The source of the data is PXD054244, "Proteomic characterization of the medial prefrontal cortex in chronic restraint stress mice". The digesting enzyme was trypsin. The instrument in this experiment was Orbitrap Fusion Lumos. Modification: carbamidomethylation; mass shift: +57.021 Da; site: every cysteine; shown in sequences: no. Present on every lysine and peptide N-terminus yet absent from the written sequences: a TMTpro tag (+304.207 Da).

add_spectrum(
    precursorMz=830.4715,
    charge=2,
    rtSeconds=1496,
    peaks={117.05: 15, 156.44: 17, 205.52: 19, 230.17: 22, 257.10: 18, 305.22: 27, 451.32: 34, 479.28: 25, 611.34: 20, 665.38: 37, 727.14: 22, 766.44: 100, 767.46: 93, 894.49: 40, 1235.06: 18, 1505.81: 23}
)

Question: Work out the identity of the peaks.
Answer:
m/z 451.32: y1 +K
m/z 479.28: b2 +SS
m/z 665.38: b4 +VS
m/z 766.44: b5 +T
m/z 894.49: b6 +Q
m/z 305.22: whole tag

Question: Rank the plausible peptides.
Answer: SSVSTQPSMK (high)

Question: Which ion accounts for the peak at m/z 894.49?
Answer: m/z 894.49, ion b6, the first 6 residues (SSVSTQ), charge 1+.

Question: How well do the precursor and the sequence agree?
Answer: Against the calculated m/z of 830.4652, the error is +7.6 ppm.

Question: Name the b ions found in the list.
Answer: b2, b4, b5 and b6.